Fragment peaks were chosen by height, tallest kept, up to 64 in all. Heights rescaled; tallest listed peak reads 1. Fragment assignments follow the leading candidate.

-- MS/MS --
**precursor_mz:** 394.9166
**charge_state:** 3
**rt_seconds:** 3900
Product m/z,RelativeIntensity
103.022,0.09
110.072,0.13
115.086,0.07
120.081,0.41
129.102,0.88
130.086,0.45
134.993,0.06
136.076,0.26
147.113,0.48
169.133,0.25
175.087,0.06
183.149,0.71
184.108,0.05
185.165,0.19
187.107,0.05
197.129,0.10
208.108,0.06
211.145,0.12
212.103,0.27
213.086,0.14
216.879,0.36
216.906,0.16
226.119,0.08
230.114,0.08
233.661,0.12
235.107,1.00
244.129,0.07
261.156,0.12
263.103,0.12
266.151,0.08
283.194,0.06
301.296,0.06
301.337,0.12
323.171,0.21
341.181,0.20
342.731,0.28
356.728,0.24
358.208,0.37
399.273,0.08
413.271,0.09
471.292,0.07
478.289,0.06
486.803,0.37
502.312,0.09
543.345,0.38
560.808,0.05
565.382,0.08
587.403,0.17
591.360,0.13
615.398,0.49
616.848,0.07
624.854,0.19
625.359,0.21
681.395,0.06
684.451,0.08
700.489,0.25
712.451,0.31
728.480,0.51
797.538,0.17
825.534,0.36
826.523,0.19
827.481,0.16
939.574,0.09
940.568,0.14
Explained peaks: 147.113 is y1, 261.156 is y2, 358.208 is y3, 471.292 is y4, 486.803 is y8²⁺, 543.345 is y9²⁺, 211.145 is b2, 233.661 is b4²⁺, 565.382 is b5, 283.194 is b5²⁺, 712.451 is b6, 356.728 is b6²⁺, 825.534 is b7, 413.271 is b7²⁺, 129.102 is y1-H2O, 130.086 is y1-NH3, 244.129 is y2-NH3, 341.181 is y3-NH3, 478.289 is y8-NH3²⁺, 183.149 is a2, 684.451 is a6, 797.538 is a7, 502.312 is internal VRVF, 120.081 is imm F
Hits:
  PIVRVFLPNK, probability 0.99
Modified residues: none; Theoretical neutral mass: 1181.7285 Da; Cleavages seen: 8 of 9; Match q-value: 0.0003; Protein match: Serine/threonine-protein kinase B-raf (Braf, P28028); Species: Mus musculus; Neutral mass: 1181.728 Da

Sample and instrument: The biological material was derived from Mus musculus. Label-free total protein approach proteomics comparing young (1 month) and aged (22 month) mouse brains. Hippocampus, frontal cortex and cerebellum from five animals per age group were analysed to assess age-related changes in energy metabolism and neurotransmission proteins. Conditions of this sample: strain: C57BL/10J; extract: SDS lysate, MED FASP LysC and trypsin digest. Protease for the digest: trypsin. MS2 spectra: HCD, acquired on Q Exactive HF.